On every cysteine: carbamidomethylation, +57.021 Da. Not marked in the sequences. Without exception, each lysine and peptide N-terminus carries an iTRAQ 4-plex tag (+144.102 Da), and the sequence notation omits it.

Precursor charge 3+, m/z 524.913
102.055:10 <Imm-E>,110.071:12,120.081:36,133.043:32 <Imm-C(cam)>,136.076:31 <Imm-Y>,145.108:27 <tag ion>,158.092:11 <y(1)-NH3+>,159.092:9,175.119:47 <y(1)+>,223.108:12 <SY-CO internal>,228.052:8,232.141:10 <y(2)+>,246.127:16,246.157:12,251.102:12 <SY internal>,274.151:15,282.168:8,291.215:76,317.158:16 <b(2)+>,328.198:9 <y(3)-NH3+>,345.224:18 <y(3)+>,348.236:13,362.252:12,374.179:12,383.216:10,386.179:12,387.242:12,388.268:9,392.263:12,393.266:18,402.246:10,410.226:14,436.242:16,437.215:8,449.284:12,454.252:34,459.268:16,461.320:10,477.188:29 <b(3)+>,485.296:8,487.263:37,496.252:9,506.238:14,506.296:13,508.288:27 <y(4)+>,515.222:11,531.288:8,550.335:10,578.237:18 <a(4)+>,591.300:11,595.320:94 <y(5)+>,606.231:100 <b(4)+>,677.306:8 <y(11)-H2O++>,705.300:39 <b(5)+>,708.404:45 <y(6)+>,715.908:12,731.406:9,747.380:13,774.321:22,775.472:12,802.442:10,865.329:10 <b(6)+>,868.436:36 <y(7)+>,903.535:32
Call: GDCEVCISYLGR
Certainty: 0.99
Modifications: only the fixed ones; Elemental formula: C62[13C]3H105N18[15N]O22S2; Matched intensity: 50%; Bond coverage: 10 of 11; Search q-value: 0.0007; Taxon: Mus musculus; Precursor neutral mass: 1571.717 Da

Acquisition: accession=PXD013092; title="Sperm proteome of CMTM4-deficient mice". Derived from Mus musculus. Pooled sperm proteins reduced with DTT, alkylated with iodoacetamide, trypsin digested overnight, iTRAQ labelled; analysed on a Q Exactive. Sample conditions: material: sperm; itraq mix: Cmtm4 knockout and wild type. Cleaved with trypsin. The mass spectrometer used for acquisition was Q Exactive.